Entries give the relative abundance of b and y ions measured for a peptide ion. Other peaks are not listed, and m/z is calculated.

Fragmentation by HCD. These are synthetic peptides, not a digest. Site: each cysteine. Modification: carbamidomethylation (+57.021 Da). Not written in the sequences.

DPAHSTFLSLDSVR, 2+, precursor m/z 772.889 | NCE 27
{175.119, 3%} y1;
{213.087, 2%} b2;
{284.124, 3%} b3;
{361.219, 9%} y3;
{421.183, 14%} b4;
{476.246, 3%} y4;
{508.215, 7%} b5;
{589.330, 3%} y5;
{609.263, 3%} b6;
{631.330, 46%} y11²⁺;
{666.849, 13%} y12²⁺;
{676.362, 12%} y6;
{715.375, 100%} y13²⁺;
{756.331, 2%} b7;
{789.446, 10%} y7;
{869.415, 5%} b8;
{936.515, 12%} y8;
{1037.563, 19%} y9;
{1069.531, 2%} b10;
{1124.595, 43%} y10;
{1184.558, 3%} b11;
{1261.654, 7%} y11;
{1332.691, 3%} y12

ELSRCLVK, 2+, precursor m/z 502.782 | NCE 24
{147.113, 74%} y1;
{243.134, 6%} b2;
{246.181, 21%} y2;
{323.652, 1%} b5²⁺;
{359.265, 2%} y3;
{380.195, 17%} b6²⁺;
{381.718, 5%} y6²⁺;
{429.729, 8%} b7²⁺;
{438.260, 32%} y7²⁺;
{486.267, 3%} b4;
{519.296, 5%} y4;
{646.298, 4%} b5;
{675.397, 2%} y5;
{759.382, 48%} b6;
{762.429, 19%} y6;
{858.450, 100%} b7

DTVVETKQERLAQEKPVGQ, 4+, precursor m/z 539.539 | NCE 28
{147.076, 25%} y1;
{204.098, 4%} y2;
{217.082, 22%} b2;
{316.150, 3%} b3;
{400.219, 3%} y4;
{504.283, 1%} y13³⁺;
{528.314, 2%} y5;
{537.965, 12%} y14³⁺;
{580.979, 13%} y15³⁺;
{614.002, 88%} y16³⁺;
{627.844, 3%} y11²⁺;
{647.025, 100%} y17³⁺;
{651.353, 4%} b17³⁺;
{657.357, 3%} y6;
{670.360, 12%} b18³⁺;
{680.708, 7%} y18³⁺;
{685.867, 2%} b12²⁺;
{691.873, 10%} y12²⁺;
{755.920, 3%} y13²⁺;
{806.444, 9%} y14²⁺;
{856.452, 2%} y8;
{870.966, 9%} y15²⁺;
{920.500, 1%} y16²⁺